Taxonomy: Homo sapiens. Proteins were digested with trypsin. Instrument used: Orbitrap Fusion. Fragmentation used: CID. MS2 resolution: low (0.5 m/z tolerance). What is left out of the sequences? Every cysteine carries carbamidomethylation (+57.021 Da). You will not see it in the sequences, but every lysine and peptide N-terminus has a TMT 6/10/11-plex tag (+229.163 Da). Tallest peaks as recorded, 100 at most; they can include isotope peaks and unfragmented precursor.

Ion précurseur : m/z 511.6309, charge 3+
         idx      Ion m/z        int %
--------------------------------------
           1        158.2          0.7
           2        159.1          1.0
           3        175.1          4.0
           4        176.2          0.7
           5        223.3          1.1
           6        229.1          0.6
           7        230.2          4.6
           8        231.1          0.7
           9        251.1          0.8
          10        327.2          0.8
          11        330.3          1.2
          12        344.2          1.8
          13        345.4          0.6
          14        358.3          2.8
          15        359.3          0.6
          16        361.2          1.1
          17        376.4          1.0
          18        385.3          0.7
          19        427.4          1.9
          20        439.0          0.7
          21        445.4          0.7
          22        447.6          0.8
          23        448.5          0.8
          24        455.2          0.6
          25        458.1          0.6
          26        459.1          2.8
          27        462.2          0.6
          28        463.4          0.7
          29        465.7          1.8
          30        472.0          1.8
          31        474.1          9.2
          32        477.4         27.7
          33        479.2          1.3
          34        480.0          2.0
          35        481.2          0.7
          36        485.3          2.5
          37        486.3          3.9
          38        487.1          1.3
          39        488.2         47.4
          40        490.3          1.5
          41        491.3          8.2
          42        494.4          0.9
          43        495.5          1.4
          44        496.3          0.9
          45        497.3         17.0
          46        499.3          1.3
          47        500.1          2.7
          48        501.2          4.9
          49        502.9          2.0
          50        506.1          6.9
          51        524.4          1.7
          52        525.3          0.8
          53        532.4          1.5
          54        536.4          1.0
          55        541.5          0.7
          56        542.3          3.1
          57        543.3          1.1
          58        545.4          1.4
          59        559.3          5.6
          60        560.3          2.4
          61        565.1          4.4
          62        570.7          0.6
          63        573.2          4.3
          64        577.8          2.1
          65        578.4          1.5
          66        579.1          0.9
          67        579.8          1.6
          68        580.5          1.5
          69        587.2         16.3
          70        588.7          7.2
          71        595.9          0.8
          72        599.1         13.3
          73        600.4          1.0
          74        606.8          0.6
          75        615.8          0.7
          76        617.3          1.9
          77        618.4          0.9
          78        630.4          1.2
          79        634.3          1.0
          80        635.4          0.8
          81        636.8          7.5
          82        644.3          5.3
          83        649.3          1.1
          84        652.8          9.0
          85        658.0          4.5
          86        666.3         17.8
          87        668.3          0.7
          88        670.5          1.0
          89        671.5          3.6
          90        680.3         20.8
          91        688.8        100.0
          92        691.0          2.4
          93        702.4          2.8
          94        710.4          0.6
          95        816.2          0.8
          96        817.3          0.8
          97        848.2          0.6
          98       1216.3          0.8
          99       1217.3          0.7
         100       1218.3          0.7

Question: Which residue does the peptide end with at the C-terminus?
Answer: Arginine (R).

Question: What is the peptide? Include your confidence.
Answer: QQMKPTWR (confidence 0.99)

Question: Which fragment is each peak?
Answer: 175.1 is y1; 559.3 is y4; 459.1 is y5(2+); 588.7 is y7(2+); 358.3 is b1; 486.3 is b2; 488.2 is b4(2+); 587.2 is b6(2+); 680.3 is b7(2+); 542.3 is y4-NH3; 359.3 is b1 M+1; 487.1 is b2 M+1; 543.3 is y4-NH3 M+1; 560.3 is y4 M+1

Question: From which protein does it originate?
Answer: Xaa-Arg dipeptidase (PM20D2, Q8IYS1), residues 243 to 250.

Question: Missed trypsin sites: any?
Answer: It has none.